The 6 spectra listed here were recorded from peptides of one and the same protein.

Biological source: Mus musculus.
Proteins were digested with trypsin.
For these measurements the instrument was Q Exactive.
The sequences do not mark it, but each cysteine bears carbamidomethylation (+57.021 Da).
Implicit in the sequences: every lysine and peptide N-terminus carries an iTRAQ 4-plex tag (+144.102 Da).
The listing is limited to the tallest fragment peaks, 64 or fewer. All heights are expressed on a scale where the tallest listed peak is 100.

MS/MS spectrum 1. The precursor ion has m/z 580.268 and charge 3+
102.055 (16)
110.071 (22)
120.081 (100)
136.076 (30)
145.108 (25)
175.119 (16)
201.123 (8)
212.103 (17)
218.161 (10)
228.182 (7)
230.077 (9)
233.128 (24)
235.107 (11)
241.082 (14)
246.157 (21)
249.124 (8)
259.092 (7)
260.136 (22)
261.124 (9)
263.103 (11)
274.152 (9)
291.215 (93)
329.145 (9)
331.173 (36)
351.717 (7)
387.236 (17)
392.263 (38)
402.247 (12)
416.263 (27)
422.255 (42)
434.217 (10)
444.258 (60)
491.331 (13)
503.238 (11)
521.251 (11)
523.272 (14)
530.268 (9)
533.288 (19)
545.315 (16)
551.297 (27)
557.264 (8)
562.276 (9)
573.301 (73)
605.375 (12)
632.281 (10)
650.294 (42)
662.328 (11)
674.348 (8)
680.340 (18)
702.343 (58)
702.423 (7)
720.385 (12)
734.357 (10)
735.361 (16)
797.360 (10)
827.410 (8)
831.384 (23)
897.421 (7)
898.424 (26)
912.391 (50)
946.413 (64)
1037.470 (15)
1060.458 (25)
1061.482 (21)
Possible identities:
1. MTGSEFDFEEMK | secure
Labelled peaks:
102.055 (16) imm E
110.071 (22) n/a
120.081 (100) imm F
136.076 (30) n/a
145.108 (25) intact tag
175.119 (16) n/a
201.123 (8) n/a
212.103 (17) n/a
218.161 (10) n/a
228.182 (7) n/a
230.077 (9) n/a
233.128 (24) n/a
235.107 (11) n/a
241.082 (14) n/a
246.157 (21) n/a
249.124 (8) n/a
259.092 (7) n/a
260.136 (22) n/a
261.124 (9) n/a
263.103 (11) n/a
274.152 (9) n/a
291.215 (93) y1+
329.145 (9) n/a
331.173 (36) n/a
351.717 (7) n/a
387.236 (17) n/a
392.263 (38) n/a
402.247 (12) n/a
416.263 (27) n/a
422.255 (42) y2+
434.217 (10) b3+
444.258 (60) n/a
491.331 (13) n/a
503.238 (11) b4-H2O+
521.251 (11) b4+
523.272 (14) n/a
530.268 (9) n/a
533.288 (19) y3-H2O+
545.315 (16) n/a
551.297 (27) y3+
557.264 (8) n/a
562.276 (9) n/a
573.301 (73) n/a
605.375 (12) n/a
632.281 (10) b5-H2O+
650.294 (42) b5+
662.328 (11) y4-H2O+
674.348 (8) n/a
680.340 (18) y4+
702.343 (58) n/a
702.423 (7) n/a
720.385 (12) n/a
734.357 (10) n/a
735.361 (16) n/a
797.360 (10) b6+
827.410 (8) y5+
831.384 (23) n/a
897.421 (7) n/a
898.424 (26) n/a
912.391 (50) b7+
946.413 (64) n/a
1037.470 (15) n/a
1060.458 (25) n/a
1061.482 (21) n/a

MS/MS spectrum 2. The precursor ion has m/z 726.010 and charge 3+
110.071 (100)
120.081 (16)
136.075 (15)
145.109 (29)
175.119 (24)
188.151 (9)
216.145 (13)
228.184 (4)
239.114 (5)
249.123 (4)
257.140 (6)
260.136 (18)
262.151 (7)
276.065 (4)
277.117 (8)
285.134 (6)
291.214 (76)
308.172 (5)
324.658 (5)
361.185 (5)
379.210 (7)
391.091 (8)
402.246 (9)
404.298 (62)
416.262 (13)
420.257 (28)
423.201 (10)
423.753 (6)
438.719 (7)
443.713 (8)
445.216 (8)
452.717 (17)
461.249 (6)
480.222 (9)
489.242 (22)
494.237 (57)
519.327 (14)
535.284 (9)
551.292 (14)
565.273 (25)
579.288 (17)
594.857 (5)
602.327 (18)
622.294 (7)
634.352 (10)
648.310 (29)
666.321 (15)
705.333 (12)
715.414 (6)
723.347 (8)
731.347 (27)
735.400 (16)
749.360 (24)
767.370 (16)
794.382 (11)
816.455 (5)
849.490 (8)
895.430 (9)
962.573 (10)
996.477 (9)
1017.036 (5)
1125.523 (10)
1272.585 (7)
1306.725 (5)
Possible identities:
1. AYDATTHFETTCDDIK | secure
Labelled peaks:
110.071 (100) imm H
120.081 (16) imm F
136.075 (15) imm Y
145.109 (29) intact tag
175.119 (24) n/a
188.151 (9) a1+
216.145 (13) b1+
228.184 (4) n/a
239.114 (5) int. TH
249.123 (4) int. FE-CO
257.140 (6) int. HF-CO
260.136 (18) n/a
262.151 (7) n/a
276.065 (4) int. CD
277.117 (8) int. FE
285.134 (6) int. HF
291.214 (76) y1+
308.172 (5) n/a
324.658 (5) n/a
361.185 (5) n/a
379.210 (7) b2+
391.091 (8) int. CDD
402.246 (9) n/a
404.298 (62) y2+
416.262 (13) n/a
420.257 (28) n/a
423.201 (10) n/a
423.753 (6) n/a
438.719 (7) n/a
443.713 (8) b7-H2O++
445.216 (8) n/a
452.717 (17) b7++
461.249 (6) n/a
480.222 (9) n/a
489.242 (22) n/a
494.237 (57) b3+
519.327 (14) y3+
535.284 (9) n/a
551.292 (14) n/a
565.273 (25) b4+
579.288 (17) n/a
594.857 (5) n/a
602.327 (18) n/a
622.294 (7) n/a
634.352 (10) y4+
648.310 (29) b5-H2O+
666.321 (15) b5+
705.333 (12) y10++
715.414 (6) n/a
723.347 (8) n/a
731.347 (27) n/a
735.400 (16) n/a
749.360 (24) b6-H2O+
767.370 (16) b6+
794.382 (11) y5+
816.455 (5) n/a
849.490 (8) n/a
895.430 (9) y6+
962.573 (10) n/a
996.477 (9) y7+
1017.036 (5) n/a
1125.523 (10) y8+
1272.585 (7) y9+
1306.725 (5) n/a

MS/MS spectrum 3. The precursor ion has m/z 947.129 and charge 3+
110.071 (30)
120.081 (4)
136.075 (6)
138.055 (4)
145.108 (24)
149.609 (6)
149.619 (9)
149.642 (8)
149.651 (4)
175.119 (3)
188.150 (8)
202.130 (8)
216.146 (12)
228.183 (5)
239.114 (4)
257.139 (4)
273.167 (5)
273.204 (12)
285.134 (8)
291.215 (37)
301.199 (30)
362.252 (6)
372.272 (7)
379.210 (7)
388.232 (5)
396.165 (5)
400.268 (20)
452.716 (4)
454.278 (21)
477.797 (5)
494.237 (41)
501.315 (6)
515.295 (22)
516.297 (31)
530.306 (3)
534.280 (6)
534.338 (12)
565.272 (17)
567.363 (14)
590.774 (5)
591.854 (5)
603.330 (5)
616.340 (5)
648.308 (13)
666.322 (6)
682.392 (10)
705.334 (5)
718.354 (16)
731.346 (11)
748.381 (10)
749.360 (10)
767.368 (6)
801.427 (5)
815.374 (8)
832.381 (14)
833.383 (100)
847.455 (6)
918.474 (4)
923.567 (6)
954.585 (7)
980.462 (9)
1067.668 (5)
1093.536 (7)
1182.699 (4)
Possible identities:
1. AYDATTHFETTCDDIKDIYK | secure
Labelled peaks:
110.071 (30) imm H
120.081 (4) imm F
136.075 (6) imm Y
138.055 (4) n/a
145.108 (24) intact tag
149.609 (6) n/a
149.619 (9) n/a
149.642 (8) n/a
149.651 (4) n/a
175.119 (3) n/a
188.150 (8) a1+
202.130 (8) n/a
216.146 (12) b1+
228.183 (5) n/a
239.114 (4) n/a
257.139 (4) n/a
273.167 (5) n/a
273.204 (12) y1-H2O+
285.134 (8) n/a
291.215 (37) y1+
301.199 (30) n/a
362.252 (6) n/a
372.272 (7) n/a
379.210 (7) b2+
388.232 (5) n/a
396.165 (5) n/a
400.268 (20) n/a
452.716 (4) b7++
454.278 (21) y2+
477.797 (5) y5++
494.237 (41) b3+
501.315 (6) int. DIK
515.295 (22) n/a
516.297 (31) n/a
530.306 (3) n/a
534.280 (6) n/a
534.338 (12) y6++
565.272 (17) b4+
567.363 (14) y3+
590.774 (5) b9++
591.854 (5) y7++
603.330 (5) n/a
616.340 (5) int. DDIK
648.308 (13) b5-H2O+
666.322 (6) b5+
682.392 (10) y4+
705.334 (5) n/a
718.354 (16) n/a
731.346 (11) n/a
748.381 (10) n/a
749.360 (10) b6-H2O+
767.368 (6) b6+
801.427 (5) n/a
815.374 (8) n/a
832.381 (14) n/a
833.383 (100) n/a
847.455 (6) n/a
918.474 (4) n/a
923.567 (6) n/a
954.585 (7) y5+
980.462 (9) n/a
1067.668 (5) y6+
1093.536 (7) n/a
1182.699 (4) y7+

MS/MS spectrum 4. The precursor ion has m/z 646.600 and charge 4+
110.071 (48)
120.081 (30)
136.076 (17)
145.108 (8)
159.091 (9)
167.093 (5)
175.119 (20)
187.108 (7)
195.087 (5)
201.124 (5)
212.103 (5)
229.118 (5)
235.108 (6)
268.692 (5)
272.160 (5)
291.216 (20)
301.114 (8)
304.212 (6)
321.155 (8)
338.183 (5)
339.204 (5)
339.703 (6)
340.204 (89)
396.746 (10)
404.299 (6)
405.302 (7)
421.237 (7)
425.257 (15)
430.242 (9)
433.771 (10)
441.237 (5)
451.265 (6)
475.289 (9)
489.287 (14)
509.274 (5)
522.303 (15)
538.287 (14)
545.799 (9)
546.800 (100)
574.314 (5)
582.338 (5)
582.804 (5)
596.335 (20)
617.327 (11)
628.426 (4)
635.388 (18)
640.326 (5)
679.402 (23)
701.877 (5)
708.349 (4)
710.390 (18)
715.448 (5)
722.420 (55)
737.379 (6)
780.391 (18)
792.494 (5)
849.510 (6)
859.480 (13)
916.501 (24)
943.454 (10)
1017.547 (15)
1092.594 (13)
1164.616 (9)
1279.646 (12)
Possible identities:
1. KFDLGQDVIDFTGHSLALYR | secure
Labelled peaks:
110.071 (48) imm H
120.081 (30) imm F
136.076 (17) imm Y
145.108 (8) intact tag
159.091 (9) n/a
167.093 (5) int. GH-CO
175.119 (20) y1+
187.108 (7) n/a
195.087 (5) int. GH
201.124 (5) int. SL
212.103 (5) n/a
229.118 (5) int. DL
235.108 (6) n/a
268.692 (5) n/a
272.160 (5) int. SLA
291.216 (20) n/a
301.114 (8) int. GQD
304.212 (6) n/a
321.155 (8) y2-NH3+
338.183 (5) y2+
339.204 (5) n/a
339.703 (6) n/a
340.204 (89) b3++
396.746 (10) b4++
404.299 (6) n/a
405.302 (7) n/a
421.237 (7) y7-H2O++
425.257 (15) b5++
430.242 (9) y7++
433.771 (10) n/a
441.237 (5) n/a
451.265 (6) y3+
475.289 (9) n/a
489.287 (14) b6++
509.274 (5) y9++
522.303 (15) y4+
538.287 (14) b7-NH3++
545.799 (9) n/a
546.800 (100) b7++
574.314 (5) n/a
582.338 (5) n/a
582.804 (5) n/a
596.335 (20) b8++
617.327 (11) n/a
628.426 (4) n/a
635.388 (18) y5+
640.326 (5) y11++
679.402 (23) b3+
701.877 (5) b10-NH3++
708.349 (4) n/a
710.390 (18) b10++
715.448 (5) n/a
722.420 (55) y6+
737.379 (6) n/a
780.391 (18) n/a
792.494 (5) n/a
849.510 (6) b5+
859.480 (13) y7+
916.501 (24) y8+
943.454 (10) n/a
1017.547 (15) y9+
1092.594 (13) b7+
1164.616 (9) y10+
1279.646 (12) y11+

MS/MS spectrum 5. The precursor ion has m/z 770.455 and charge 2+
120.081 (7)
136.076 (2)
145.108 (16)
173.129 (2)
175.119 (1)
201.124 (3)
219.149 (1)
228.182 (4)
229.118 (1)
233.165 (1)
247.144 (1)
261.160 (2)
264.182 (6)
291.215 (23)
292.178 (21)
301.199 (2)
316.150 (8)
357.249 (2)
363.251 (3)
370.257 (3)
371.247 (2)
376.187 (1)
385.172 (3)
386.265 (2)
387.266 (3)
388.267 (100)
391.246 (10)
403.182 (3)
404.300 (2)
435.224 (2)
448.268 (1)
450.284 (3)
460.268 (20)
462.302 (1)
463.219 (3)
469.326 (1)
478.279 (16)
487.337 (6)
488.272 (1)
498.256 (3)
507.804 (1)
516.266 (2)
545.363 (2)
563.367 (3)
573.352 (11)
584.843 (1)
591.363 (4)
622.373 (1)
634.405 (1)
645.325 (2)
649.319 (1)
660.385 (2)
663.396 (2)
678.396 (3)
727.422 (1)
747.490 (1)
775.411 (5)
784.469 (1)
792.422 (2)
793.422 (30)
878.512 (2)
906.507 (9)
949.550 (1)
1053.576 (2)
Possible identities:
1. FVSISDLFVPK | secure
Labelled peaks:
120.081 (7) imm F
136.076 (2) n/a
145.108 (16) intact tag
173.129 (2) int. SI-CO
175.119 (1) n/a
201.124 (3) int. SI
219.149 (1) int. FV-CO
228.182 (4) n/a
229.118 (1) int. DL
233.165 (1) int. LF-CO
247.144 (1) int. FV
261.160 (2) int. LF
264.182 (6) a1+
291.215 (23) y1+
292.178 (21) b1+
301.199 (2) n/a
316.150 (8) int. ISD
357.249 (2) n/a
363.251 (3) a2+
370.257 (3) y2-H2O+
371.247 (2) n/a
376.187 (1) int. DLF
385.172 (3) n/a
386.265 (2) n/a
387.266 (3) n/a
388.267 (100) y2+
391.246 (10) b2+
403.182 (3) int. SISD
404.300 (2) n/a
435.224 (2) n/a
448.268 (1) n/a
450.284 (3) a3+
460.268 (20) b3-H2O+
462.302 (1) n/a
463.219 (3) int. SDLF
469.326 (1) y3-H2O+
478.279 (16) b3+
487.337 (6) y3+
488.272 (1) n/a
498.256 (3) n/a
507.804 (1) n/a
516.266 (2) n/a
545.363 (2) n/a
563.367 (3) a4+
573.352 (11) b4-H2O+
584.843 (1) n/a
591.363 (4) b4+
622.373 (1) n/a
634.405 (1) y4+
645.325 (2) n/a
649.319 (1) n/a
660.385 (2) b5-H2O+
663.396 (2) n/a
678.396 (3) b5+
727.422 (1) n/a
747.490 (1) y5+
775.411 (5) b6-H2O+
784.469 (1) n/a
792.422 (2) n/a
793.422 (30) b6+
878.512 (2) a7+
906.507 (9) b7+
949.550 (1) y7+
1053.576 (2) b8+

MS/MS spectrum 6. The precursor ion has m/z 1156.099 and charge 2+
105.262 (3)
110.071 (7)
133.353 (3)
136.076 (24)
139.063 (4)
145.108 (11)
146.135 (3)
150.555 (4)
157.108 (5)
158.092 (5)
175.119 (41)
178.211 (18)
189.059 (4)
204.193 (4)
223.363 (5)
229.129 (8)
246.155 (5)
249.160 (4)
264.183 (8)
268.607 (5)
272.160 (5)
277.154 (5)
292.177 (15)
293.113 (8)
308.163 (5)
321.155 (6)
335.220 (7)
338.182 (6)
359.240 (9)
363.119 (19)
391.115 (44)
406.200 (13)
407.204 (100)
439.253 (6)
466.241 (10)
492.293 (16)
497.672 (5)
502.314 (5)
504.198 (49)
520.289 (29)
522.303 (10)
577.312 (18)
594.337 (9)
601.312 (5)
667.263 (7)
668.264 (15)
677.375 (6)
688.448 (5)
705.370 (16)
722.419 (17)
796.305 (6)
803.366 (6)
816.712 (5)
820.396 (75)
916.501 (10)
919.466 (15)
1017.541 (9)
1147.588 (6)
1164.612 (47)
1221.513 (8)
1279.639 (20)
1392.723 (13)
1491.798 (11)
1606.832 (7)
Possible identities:
1. FDLGQDVIDFTGHSLALYR | secure
Labelled peaks:
105.262 (3) n/a
110.071 (7) imm H
133.353 (3) n/a
136.076 (24) imm Y
139.063 (4) n/a
145.108 (11) intact tag
146.135 (3) n/a
150.555 (4) n/a
157.108 (5) y1-H2O+
158.092 (5) y1-NH3+
175.119 (41) y1+
178.211 (18) n/a
189.059 (4) n/a
204.193 (4) n/a
223.363 (5) n/a
229.129 (8) n/a
246.155 (5) n/a
249.160 (4) int. LY-CO
264.183 (8) a1+
268.607 (5) n/a
272.160 (5) int. SLA
277.154 (5) int. LY
292.177 (15) b1+
293.113 (8) n/a
308.163 (5) n/a
321.155 (6) y2-NH3+
335.220 (7) n/a
338.182 (6) y2+
359.240 (9) n/a
363.119 (19) n/a
391.115 (44) n/a
406.200 (13) n/a
407.204 (100) b2+
439.253 (6) n/a
466.241 (10) n/a
492.293 (16) a3+
497.672 (5) n/a
502.314 (5) n/a
504.198 (49) n/a
520.289 (29) b3+
522.303 (10) y4+
577.312 (18) b4+
594.337 (9) n/a
601.312 (5) n/a
667.263 (7) n/a
668.264 (15) n/a
677.375 (6) a5+
688.448 (5) n/a
705.370 (16) b5+
722.419 (17) y6+
796.305 (6) n/a
803.366 (6) b6-NH3+
816.712 (5) n/a
820.396 (75) b6+
916.501 (10) y8+
919.466 (15) b7+
1017.541 (9) y9+
1147.588 (6) b9+
1164.612 (47) y10+
1221.513 (8) n/a
1279.639 (20) y11+
1392.723 (13) y12+
1491.798 (11) y13+
1606.832 (7) y14+

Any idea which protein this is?
Rab GDP dissociation inhibitor beta (Gdi2, Q61598).

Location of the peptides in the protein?
KFDLGQDVIDFTGHSLALYR (174-193), FDLGQDVIDFTGHSLALYR (175-193), FVSISDLFVPK (380-390), AYDATTHFETTCDDIK (403-418), AYDATTHFETTCDDIKDIYK (403-422), MTGSEFDFEEMK (424-435).

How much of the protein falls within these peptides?
63 of its 445 residues (14%).